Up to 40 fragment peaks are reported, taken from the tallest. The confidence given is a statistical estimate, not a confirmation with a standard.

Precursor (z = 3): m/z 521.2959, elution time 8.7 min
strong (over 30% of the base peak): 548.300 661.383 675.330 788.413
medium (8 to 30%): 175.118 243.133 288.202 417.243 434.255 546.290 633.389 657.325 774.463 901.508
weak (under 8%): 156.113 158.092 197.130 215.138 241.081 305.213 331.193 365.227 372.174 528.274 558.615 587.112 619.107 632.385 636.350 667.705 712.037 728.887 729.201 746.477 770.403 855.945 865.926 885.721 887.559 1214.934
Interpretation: [TMTpro]-ENLLLEEELR, secure
Molecular formula: C62[13C]7H117N15[15N]2O23
Calculated monoisotopic mass: 1560.8684 Da
Precursor error: -1.6 ppm
Bonds covered: 9 of 9
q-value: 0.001
Protein: Synemin (SYNM, O15061)
Protein positions: 35-44
Annotation:
158.09	y1-NH3
175.12	y1
215.14	int(LE-CO)
243.13	int(LE)
288.20	y2
305.21	intact tag
372.17	int(LEE)
417.24	y3
434.26	b1
528.27	y4-H2O
546.29	y4
548.30	b2
633.39	a3
657.33	y5-H2O
661.38	b3
675.33	y5
746.48	a4
770.40	y6-H2O
774.46	b4
788.41	y6
887.56	b5
901.51	y7

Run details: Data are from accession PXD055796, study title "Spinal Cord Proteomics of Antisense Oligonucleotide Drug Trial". Sample species: Homo sapiens. Recorded for this sample: run type: fraction series; material: spinal cord tissue; extract: high-pH reversed-phase peptide fraction; fraction: 43. Proteolysis was carried out with trypsin. Mass spectrometer: Orbitrap Astral. Fragmentation method: HCD.